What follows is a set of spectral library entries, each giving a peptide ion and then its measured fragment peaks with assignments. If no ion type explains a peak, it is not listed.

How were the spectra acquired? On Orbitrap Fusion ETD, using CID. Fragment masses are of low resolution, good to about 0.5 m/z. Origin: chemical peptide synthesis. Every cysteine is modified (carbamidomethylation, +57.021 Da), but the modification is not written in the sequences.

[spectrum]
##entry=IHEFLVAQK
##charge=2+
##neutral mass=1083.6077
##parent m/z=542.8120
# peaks
938.47 / 13.9% "b8"
835.45 / 39.4% "y7 iso1"
834.39 / 100.0% "y7"
739.47 / 13.2% "b6"
706.53 / 18.8% "y6 iso1"
705.44 / 32.8% "y6"
640.48 / 11.0% "b5"
533.55 / 73.6% "p-H2O++"
528.34 / 13.9% "b4 iso1"
527.31 / 42.1% "b4"
486.45 / 91.5% "y8++"
380.17 / 22.5% "b3"
251.15 / 36.8% "b2"
Confidence: 99%

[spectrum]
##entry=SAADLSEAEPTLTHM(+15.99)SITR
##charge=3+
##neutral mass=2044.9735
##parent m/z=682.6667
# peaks
944.68 / 52.9% "y17++"
909.16 / 33.3% "y16++"
874.40 / 4.4% "b9"
851.64 / 29.4% "y15++"
795.08 / 100.0% "y14++"
751.56 / 32.0% "y13++"
745.33 / 2.7% "b8"
674.32 / 9.9% "b7"
651.53 / 15.4% "y11++"
630.32 / 22.0% "y17+++"
586.83 / 19.9% "y10++"
545.34 / 5.4% "b6"
527.26 / 3.2% "b6-H2O"
459.14 / 3.1% "b5 iso1"
458.20 / 13.4% "b5"
345.17 / 6.2% "b4"
327.12 / 3.6% "b4-H2O"
276.12 / 2.7% "y2"
Confidence: 98%

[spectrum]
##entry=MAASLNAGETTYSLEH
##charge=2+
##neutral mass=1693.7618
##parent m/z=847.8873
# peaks
1334.64 / 14.1% "y12"
1222.42 / 23.4% "y11 iso1"
1221.41 / 74.0% "y11"
1108.44 / 17.6% "y10 iso1"
1107.45 / 48.4% "y10"
1037.42 / 23.4% "y9 iso1"
1036.43 / 96.1% "y9"
979.41 / 16.3% "y8"
838.64 / 100.0% "p-H2O++"
828.27 / 17.1% "b9-NH3"
749.30 / 20.1% "y6"
747.02 / 23.3% "y14++"
659.42 / 24.1% "b7"
648.31 / 26.6% "y5"
642.31 / 19.1% "b7-NH3"
571.31 / 15.5% "b6-NH3"
570.24 / 14.6% "b6-H2O"
485.32 / 24.7% "y4"
Confidence: 99%

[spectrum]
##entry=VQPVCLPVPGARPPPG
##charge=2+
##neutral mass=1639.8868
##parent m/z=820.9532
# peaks
1414.73 / 7.1% "y14 iso1"
1413.72 / 8.5% "y14"
1275.67 / 6.3% "b12 iso1"
1274.73 / 7.7% "b12"
1218.61 / 4.5% "y12 iso1"
1217.59 / 5.6% "y12"
1119.55 / 2.7% "b11 iso1"
1118.57 / 3.3% "b11"
1058.54 / 3.3% "y11 iso1"
1057.52 / 5.0% "y11"
1047.59 / 2.1% "b10"
945.53 / 14.7% "y10 iso1"
944.53 / 26.3% "y10"
894.45 / 11.9% "b8 iso1"
893.46 / 23.9% "b8"
812.15 / 13.9% "p-H2O++"
777.50 / 2.4% "b7-NH3"
771.51 / 2.4% "y15++"
749.39 / 15.9% "y8 iso1"
748.41 / 38.1% "y8"
707.59 / 100.0% "y14++"
698.41 / 7.2% "b6 iso1"
697.35 / 16.5% "b6"
679.38 / 2.4% "b6-H2O"
584.30 / 2.4% "b5"
523.32 / 4.0% "y5"
367.20 / 5.8% "y4"
Confidence: 99%

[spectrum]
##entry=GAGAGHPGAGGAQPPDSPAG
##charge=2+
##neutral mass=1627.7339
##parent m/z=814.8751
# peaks
1386.58 / 5.1% "b17 iso1"
1385.56 / 12.5% "b17"
1367.57 / 1.1% "b17-H2O"
1299.54 / 3.3% "b16 iso1"
1298.51 / 8.2% "b16"
1179.50 / 2.6% "y14 iso1"
1178.56 / 7.8% "y14"
1087.47 / 1.1% "b14 iso1"
1086.50 / 3.9% "b14"
990.43 / 32.0% "b13 iso1"
989.47 / 100.0% "b13"
862.37 / 1.6% "b12 iso1"
861.38 / 7.6% "b12"
790.37 / 1.0% "b11"
777.54 / 22.0% "b19++ or y19-H2O++"
769.35 / 2.4% "y8 iso1"
768.44 / 7.3% "y8"
733.26 / 2.5% "b10"
693.46 / 9.4% "b17++"
676.36 / 2.6% "b9"
641.28 / 18.6% "y7 iso1"
640.31 / 93.1% "y7"
622.25 / 3.2% "y7-H2O"
543.27 / 2.4% "y6"
451.21 / 4.5% "b6"
331.21 / 3.1% "y4"
244.14 / 2.5% "y3"
Confidence: 99%

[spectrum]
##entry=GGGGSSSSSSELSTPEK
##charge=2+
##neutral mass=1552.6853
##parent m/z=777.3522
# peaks
1239.64 / 16.2% "y12 iso1"
1238.56 / 38.5% "y12"
1182.48 / 21.5% "b14 iso1"
1181.48 / 36.3% "b14"
1164.55 / 12.8% "b14-H2O iso1"
1163.46 / 32.7% "b14-H2O"
1152.57 / 25.9% "y11 iso1"
1151.54 / 56.1% "y11"
1081.46 / 13.0% "b13 iso1"
1080.37 / 25.4% "b13"
1065.49 / 23.9% "y10 iso1"
1064.48 / 62.3% "y10"
1062.42 / 21.6% "b13-H2O"
993.39 / 21.1% "b12"
978.48 / 24.3% "y9 iso1"
977.46 / 50.5% "y9"
975.38 / 20.7% "b12-H2O"
891.39 / 15.6% "y8 iso1"
890.39 / 36.2% "y8"
862.31 / 13.2% "b11-H2O"
803.42 / 19.4% "y7"
768.16 / 100.0% "p-H2O++"
720.48 / 22.6% "y15++"
675.36 / 17.8% "y6 iso1"
674.29 / 38.2% "y6"
664.31 / 12.0% "b9"
646.26 / 11.9% "b9-H2O"
562.28 / 10.7% "y5 iso1"
561.32 / 53.0% "y5"
559.29 / 14.1% "b8-H2O"
543.31 / 12.6% "y5-H2O"
474.31 / 54.1% "y4"
472.30 / 14.3% "b7-H2O"
374.10 / 13.0% "y3 iso1"
373.18 / 81.0% "y3"
Confidence: 99%